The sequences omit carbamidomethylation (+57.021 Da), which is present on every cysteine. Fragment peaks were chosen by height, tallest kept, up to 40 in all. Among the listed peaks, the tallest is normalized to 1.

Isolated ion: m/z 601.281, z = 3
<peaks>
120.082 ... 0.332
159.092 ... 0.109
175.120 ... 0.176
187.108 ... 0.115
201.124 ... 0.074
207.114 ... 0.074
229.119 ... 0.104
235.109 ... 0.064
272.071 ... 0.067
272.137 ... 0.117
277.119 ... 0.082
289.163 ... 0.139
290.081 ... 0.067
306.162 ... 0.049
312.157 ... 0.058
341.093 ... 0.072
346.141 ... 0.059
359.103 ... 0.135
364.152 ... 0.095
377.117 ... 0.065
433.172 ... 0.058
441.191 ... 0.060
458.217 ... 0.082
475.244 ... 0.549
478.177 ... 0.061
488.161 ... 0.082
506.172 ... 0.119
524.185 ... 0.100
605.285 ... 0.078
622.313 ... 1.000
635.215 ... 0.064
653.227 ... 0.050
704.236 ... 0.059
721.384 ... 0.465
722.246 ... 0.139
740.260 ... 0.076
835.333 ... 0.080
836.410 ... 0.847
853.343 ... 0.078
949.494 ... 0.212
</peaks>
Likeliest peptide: ECSFESLLDVFWNR, probability 99%
Chemical formula: C81H116N20O25S | Theoretical neutral mass: 1800.8141 Da | Explained intensity: 90% | Bonds covered: 12 of 13 | Stretches of unproven order: E1-C2
Annotation:
120.08  F immonium
159.09  W immonium
175.12  y1
201.12  int SL
207.11  int SF-CO
229.12  int LD
235.11  int SF
272.07  b2-H2O
272.14  y2-NH3
277.12  int FE
289.16  y2
290.08  b2
346.14  int SFE-H2O
359.10  b3-H2O
364.15  int SFE
377.12  b3
458.22  y3-NH3
475.24  y3
506.17  b4-H2O
524.19  b4
605.29  y4-NH3
622.31  y4
635.22  b5-H2O
653.23  b5
721.38  y5
722.25  b6-H2O
740.26  b6
835.33  b7-H2O
836.41  y6
853.34  b7
949.49  y7

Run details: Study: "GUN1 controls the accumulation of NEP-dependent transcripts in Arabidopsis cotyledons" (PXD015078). Source organism: Arabidopsis thaliana. Conditions of this sample: strain: Col-0; genotype: wild type; material: seedlings (cotyledons); treatment: none (no lincomycin); time: 6 days after sowing; extract: soluble protein fraction. The protease here was trypsin. Data were collected on Q Exactive.